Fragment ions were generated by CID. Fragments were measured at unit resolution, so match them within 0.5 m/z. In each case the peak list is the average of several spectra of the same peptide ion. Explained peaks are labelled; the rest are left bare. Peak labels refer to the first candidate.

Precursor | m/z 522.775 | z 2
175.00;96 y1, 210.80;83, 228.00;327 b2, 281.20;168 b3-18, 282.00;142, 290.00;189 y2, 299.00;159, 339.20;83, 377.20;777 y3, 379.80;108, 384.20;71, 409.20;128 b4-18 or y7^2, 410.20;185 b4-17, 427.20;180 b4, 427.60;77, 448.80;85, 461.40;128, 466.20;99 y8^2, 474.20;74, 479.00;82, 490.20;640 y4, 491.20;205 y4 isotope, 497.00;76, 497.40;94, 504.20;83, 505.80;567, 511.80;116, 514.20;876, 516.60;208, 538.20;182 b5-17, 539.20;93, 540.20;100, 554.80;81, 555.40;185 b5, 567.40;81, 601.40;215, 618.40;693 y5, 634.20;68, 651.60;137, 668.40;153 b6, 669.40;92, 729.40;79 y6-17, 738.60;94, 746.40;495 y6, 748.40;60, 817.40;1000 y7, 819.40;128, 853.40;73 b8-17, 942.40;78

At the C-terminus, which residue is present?
Arginine, i.e. R.

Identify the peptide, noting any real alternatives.
LNAQQLSDR, probability 99%

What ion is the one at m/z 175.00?
m/z: 175.00 | Ion: y1 | Description: the last residue (R), charge 1+

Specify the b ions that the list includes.
b2, b4, b5 and b6.